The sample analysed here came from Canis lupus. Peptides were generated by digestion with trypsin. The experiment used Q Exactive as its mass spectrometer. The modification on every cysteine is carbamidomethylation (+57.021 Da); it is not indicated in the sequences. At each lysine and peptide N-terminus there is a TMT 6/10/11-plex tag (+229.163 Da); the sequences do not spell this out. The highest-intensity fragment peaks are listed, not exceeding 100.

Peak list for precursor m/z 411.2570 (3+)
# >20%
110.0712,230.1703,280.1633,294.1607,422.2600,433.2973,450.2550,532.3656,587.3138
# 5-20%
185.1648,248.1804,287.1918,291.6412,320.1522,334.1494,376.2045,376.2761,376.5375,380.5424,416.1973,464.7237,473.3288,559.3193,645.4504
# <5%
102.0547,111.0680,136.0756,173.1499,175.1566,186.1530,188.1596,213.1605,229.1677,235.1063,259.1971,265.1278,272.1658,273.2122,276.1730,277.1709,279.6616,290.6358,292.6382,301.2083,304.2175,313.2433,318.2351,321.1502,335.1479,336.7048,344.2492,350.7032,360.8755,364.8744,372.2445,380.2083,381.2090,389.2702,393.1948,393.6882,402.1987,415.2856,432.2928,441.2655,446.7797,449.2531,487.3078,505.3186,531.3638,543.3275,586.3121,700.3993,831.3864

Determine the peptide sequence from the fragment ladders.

For precursor m/z 411.2570 and charge 3+: neutral mass 1230.749 Da.

y ladder from the C-terminus, baseline water + proton = 19.018:
y1 376.2761: +357.2583 = K(+229.16)
y2 433.2973: +57.0212 = G
y3 532.3656: +99.0683 = V
y4 645.4504: +113.0848 = L/I
Going from the last y ion to the whole peptide (MH+): 586.31 = an unassigned stretch

Series: b; read from: N-terminus; start: a proton (1.007):
b1 287.1918: +286.1845 = G with the terminal +229.16
b2 450.2550: +163.0632 = Y
b3 587.3138: +137.0588 = H
b4 700.3993: +113.0855 = L/I
Gap between the last b ion and the whole peptide (MH+, less water): 513.35 = a gap, perhaps K(+229.16) + R

The matched peptide is GYHLVGK, calculated mass 1230.749 Da. The steps do not tell L from I, so the letters chosen there are not shown by the ladders.

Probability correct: 0.99
Fragment matches: 376.2761 -> y1, 433.2973 -> y2, 532.3656 -> y3, 645.4504 -> y4, 287.1918 -> b1, 450.2550 -> b2, 587.3138 -> b3, 294.1607 -> b3++, 700.3993 -> b4, 350.7032 -> b4++, 415.2856 -> y2-H2O, 259.1971 -> a1, 422.2600 -> a2, 559.3193 -> a3, 185.1648 -> int. LV-CO, 213.1605 -> int. LV, 110.0712 -> imm. H, 136.0756 -> imm. Y, 230.1703 -> tag ion